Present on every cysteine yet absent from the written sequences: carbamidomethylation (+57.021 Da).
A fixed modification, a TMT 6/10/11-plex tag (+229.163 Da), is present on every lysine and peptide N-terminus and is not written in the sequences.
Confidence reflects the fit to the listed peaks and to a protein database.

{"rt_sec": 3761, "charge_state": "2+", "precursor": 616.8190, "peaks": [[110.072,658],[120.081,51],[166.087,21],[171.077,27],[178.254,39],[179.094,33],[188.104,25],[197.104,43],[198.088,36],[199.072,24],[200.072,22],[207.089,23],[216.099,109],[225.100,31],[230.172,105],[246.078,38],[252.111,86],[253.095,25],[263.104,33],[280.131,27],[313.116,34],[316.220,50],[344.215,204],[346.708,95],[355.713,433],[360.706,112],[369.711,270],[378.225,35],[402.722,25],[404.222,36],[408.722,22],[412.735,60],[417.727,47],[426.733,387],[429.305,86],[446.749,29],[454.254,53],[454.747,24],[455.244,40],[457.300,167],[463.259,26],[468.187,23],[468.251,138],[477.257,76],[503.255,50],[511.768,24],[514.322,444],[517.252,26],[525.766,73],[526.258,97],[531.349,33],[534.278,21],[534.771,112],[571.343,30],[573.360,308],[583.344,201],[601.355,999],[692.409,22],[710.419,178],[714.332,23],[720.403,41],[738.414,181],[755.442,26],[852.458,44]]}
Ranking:
#1 NLGSHNTNF, 0.99
Mass error: +7.0 ppm
Share of listed intensity explained: 77%
Backbone bonds with an ion: 8 of 8
From protein: FAD-dependent protein C-terminal domain-containing protein (Dhaf_1155, B8G0Z9)
Residues: 309-317
Observed mass: 1231.623 Da
Residues whose order the peaks leave open: none
Annotated peaks: imm(H) = 110.072, imm(F) = 120.081, y1+ = 166.087, NT-CO internal = 188.104, SH-CO internal = 197.104, NT-H2O internal = 198.088, SH-H2O internal = 207.089, NT internal = 216.099, SH internal = 225.100, whole tag = 230.172, HN internal = 252.111, y2-NH3+ = 263.104, y2+ = 280.131, a1+ = 316.220, b1+ = 344.215, b5-H2O++ = 360.706, b5++ = 369.711, b6-H2O++ = 417.727, b6++ = 426.733, a2+ = 429.305, b2+ = 457.300, b7-H2O++ = 468.251, b7++ = 477.257, b3+ = 514.322, b8-NH3++ = 525.766, b8++ = 534.278, a4+ = 573.360, b4-H2O+ = 583.344, b4+ = 601.355, a5+ = 710.419, b5-H2O+ = 720.403, b5+ = 738.414, b6+ = 852.458

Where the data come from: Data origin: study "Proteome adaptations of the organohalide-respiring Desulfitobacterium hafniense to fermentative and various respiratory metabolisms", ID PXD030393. Sample from Desulfitobacterium hafniense DCB-2. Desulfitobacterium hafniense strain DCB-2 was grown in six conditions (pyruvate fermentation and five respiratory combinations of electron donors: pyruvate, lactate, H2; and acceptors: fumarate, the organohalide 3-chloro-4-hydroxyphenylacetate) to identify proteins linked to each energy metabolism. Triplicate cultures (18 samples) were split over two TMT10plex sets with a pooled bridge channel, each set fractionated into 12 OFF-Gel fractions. Conditions of this sample: strain: DCB-2; material: cells; extract: OFF-Gel peptide fraction; fraction: 09. The sample was digested using trypsin. The instrument in this experiment was Orbitrap Fusion Lumos; ions were fragmented by HCD.